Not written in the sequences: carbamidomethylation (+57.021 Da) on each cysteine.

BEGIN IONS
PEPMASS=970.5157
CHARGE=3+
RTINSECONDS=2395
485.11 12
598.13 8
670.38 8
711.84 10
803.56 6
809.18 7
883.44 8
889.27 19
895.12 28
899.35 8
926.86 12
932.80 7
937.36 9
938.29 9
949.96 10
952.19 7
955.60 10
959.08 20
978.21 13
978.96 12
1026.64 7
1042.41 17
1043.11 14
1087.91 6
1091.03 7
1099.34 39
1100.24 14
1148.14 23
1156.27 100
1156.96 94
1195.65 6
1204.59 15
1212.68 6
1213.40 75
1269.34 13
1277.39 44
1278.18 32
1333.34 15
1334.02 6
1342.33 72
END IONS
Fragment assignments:
- b4, 485.11
- y12(2+), 670.38
- y16(2+) or y8-NH3, 899.35
- y25(3+), 932.80
- b8-NH3, 937.36
- y17(2+), 949.96
- y18(2+), 978.96
- y19(2+), 1042.41
- y20(2+), 1099.34
- y21(2+), 1156.27
- b11-H2O, 1195.65
- y22(2+), 1213.40
- y23(2+), 1277.39
- y24-H2O(2+), 1333.34
- y24(2+), 1342.33
Match: ILEEINNQGTTILMATHNSQIVNDIK (90%)
PTMs: none; Theoretical neutral mass: 2908.4964 Da; Explained intensity: 52%; Backbone bonds with an ion: 10 of 25; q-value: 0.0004; Source protein: Cell division ATP-binding protein FtsE (ftsE, A0A2T5IMJ0); Organism: Trichococcus patagoniensis; Neutral mass: 2908.525 Da; Stretches of unproven order: T10-M14, A15-K26

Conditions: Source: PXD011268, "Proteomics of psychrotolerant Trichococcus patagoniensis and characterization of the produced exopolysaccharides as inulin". Sample source (organism): Trichococcus patagoniensis. Sample conditions: strain: DSM 18806T; material: cells; treatment: growth at 30 °C; extract: French press lysate, in-gel tryptic digest; fraction: gel slice c. The peptides come from proteins digested with trypsin. Precursors were fragmented using CID; instrument: LTQ Orbitrap. Low-resolution MS/MS; allow 0.5 m/z on fragment masses.